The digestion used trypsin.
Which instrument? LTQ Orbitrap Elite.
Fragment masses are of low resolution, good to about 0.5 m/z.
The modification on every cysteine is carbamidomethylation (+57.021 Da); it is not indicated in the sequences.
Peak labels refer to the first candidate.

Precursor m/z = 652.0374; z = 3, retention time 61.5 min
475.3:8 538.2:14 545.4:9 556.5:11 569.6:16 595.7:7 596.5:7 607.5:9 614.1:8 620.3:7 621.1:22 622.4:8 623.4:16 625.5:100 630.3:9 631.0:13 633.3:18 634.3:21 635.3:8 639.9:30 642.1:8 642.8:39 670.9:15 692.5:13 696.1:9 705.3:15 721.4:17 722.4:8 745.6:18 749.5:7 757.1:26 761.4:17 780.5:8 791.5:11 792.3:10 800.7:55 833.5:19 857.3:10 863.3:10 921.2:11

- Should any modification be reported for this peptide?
  Modifications to report: none.

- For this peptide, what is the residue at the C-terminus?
  R, arginine.

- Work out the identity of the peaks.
    595.7 y17+++
  596.5 b7-H2O
  622.4 y11++
  670.9 y12++
  721.4 y13++
  757.1 y14++
  761.4 y7
  800.7 y15++
  857.3 y16++
  921.2 y18++

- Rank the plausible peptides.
  IGALSATPLKIQGTEEGIR
Reliability: 99%